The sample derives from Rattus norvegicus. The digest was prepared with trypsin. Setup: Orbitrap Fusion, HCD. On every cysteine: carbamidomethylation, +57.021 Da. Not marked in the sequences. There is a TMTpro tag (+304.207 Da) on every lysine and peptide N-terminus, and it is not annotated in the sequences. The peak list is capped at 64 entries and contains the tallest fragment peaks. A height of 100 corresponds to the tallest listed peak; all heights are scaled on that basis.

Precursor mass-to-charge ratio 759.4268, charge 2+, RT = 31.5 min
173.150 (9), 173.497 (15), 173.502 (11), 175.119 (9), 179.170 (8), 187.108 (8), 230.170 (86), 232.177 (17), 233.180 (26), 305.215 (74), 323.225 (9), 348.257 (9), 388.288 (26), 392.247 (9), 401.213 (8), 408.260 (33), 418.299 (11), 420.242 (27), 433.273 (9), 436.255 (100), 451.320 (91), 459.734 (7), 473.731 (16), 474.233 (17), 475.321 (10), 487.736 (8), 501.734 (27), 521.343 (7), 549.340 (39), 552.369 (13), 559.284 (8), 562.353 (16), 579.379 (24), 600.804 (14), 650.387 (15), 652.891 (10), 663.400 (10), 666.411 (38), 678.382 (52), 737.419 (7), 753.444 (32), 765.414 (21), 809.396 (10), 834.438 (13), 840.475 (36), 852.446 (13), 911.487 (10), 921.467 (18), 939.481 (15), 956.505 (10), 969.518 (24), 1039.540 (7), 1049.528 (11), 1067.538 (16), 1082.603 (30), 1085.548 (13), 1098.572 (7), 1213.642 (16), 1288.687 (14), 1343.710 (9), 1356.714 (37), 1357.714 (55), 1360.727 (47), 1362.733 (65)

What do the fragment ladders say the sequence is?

For the precursor at m/z 759.4268 in charge state 2+, the neutral mass is 1516.839 Da.

y-ion ladder, read starting at the C-terminus, from H2O plus a proton (19.018):
y1 451.320: +432.302 = K(+304.21)
y2 579.379: +128.059 = Q
y3 666.411: +87.032 = S
y4 753.444: +87.033 = S
y5 840.475: +87.031 = S
y6 969.518: +129.043 = E
y7 1082.603: +113.085 = L/I
From: last y ion; to: whole peptide (MH+); difference: 435.24 = M with the terminal +304.21

The b-ion series, read from the N-terminus, with a start of 1.007 (one proton):
b1 436.255: +435.248 = M with the terminal +304.21
b2 549.340: +113.085 = L/I
b3 678.382: +129.042 = E
b4 765.414: +87.032 = S
b5 852.446: +87.032 = S
b6 939.481: +87.035 = S
b7 1067.538: +128.057 = Q
From the end of the b ladder to the whole peptide (MH+, less water): 432.30 = K(+304.21)

Matched to MLESSSQK, 1516.842 Da calc. Telling L from I takes more than these masses.

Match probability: 99%
Ion assignments: 451.320 = y1+ | 579.379 = y2+ | 666.411 = y3+ | 753.444 = y4+ | 840.475 = y5+ | 969.518 = y6+ | 1082.603 = y7+ | 436.255 = b1+ | 549.340 = b2+ | 678.382 = b3+ | 765.414 = b4+ | 852.446 = b5+ | 939.481 = b6+ | 1067.538 = b7+ | 562.353 = y2-NH3+ | 834.438 = b5-H2O+ | 921.467 = b6-H2O+ | 1049.528 = b7-H2O+ | 408.260 = a1+ | 521.343 = a2+ | 650.387 = a3+ | 737.419 = a4+ | 911.487 = a6+ | 1039.540 = a7+ | 305.215 = tag ion